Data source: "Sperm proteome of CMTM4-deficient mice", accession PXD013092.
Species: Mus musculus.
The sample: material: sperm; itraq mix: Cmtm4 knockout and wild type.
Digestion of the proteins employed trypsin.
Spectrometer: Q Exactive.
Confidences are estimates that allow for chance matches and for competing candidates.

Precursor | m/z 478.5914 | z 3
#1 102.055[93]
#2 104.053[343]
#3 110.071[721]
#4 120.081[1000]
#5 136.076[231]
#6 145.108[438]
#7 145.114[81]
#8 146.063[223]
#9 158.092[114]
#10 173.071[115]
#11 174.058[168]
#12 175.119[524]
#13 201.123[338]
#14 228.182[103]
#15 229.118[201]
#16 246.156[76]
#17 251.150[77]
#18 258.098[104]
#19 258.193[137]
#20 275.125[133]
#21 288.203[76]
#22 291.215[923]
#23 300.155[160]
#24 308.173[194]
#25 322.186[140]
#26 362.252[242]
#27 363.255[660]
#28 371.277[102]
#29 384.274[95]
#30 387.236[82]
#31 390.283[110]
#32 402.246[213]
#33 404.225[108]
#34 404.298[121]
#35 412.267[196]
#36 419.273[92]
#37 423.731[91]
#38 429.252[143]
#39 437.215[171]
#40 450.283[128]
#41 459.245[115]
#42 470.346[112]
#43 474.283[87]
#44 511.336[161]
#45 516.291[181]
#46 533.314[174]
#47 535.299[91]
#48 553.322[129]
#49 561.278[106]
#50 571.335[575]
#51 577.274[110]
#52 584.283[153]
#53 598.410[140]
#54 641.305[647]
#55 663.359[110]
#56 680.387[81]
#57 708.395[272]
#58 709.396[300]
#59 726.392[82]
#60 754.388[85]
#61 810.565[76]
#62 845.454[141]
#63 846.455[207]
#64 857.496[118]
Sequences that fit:
1) (itraq4)-YEFGIFNQK(itraq4) [high, 99%]
Modifications: an iTRAQ 4-plex tag on the N-terminus and an iTRAQ 4-plex tag on K9; Molecular formula: C63[13C]6H100N14[15N]2O17; Precursor error: -4.9 ppm; Explained intensity: 36%; Backbone bonds with an ion: 8 of 8
Peak annotations: 102.055 = immonium E; 120.081 = immonium F; 136.076 = immonium Y; 145.108 = cleaved tag; 291.215 = y1; 308.173 = b1; 402.246 = y2-17; 419.273 = y2; 437.215 = b2; 516.291 = y3-17; 533.314 = y3; 584.283 = b3; 641.305 = b4; 663.359 = y4-17; 680.387 = y4; 726.392 = a5; 754.388 = b5